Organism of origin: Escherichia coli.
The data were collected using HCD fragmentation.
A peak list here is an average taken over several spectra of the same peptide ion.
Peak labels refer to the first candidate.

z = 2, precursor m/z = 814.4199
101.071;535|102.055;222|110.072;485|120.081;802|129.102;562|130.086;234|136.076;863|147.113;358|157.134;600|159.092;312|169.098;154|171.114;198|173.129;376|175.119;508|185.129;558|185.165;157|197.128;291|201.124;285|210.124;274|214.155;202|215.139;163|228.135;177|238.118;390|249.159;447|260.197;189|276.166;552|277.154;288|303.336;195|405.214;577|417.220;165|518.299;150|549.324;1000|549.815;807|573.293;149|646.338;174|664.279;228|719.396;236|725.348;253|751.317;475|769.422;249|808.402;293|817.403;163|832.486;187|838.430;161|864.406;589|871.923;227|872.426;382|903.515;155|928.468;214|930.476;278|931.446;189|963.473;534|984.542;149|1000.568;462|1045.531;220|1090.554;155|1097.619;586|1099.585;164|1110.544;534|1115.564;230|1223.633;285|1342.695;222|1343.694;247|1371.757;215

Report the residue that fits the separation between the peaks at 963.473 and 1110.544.
The observed gap, 147.071, agrees with the residue mass of phenylalanine (F), 147.068.

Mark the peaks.
175.119 y(1) +R | 276.166 y(2) +T | 751.317 y(7) | 864.406 y(8) +I | 963.473 y(9) +V | 1110.544 y(10) +F | 1223.633 y(11) +L | 277.154 b(2) +YL | 405.214 b(3) +Q | 518.299 b(4) +L | 249.159 a(2) | 101.071 immonium Q | 120.081 immonium F | 136.076 immonium Y

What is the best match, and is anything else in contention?
YLQLFVISN(+0.98)GTDTR - 99%

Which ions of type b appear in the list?
b2, b3 and b4.

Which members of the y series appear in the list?
y1, y2, y7, y8, y9, y10 and y11.

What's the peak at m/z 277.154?
The ion b(2) accounts for m/z 277.154: the first 2 residues (YL), charge 1+.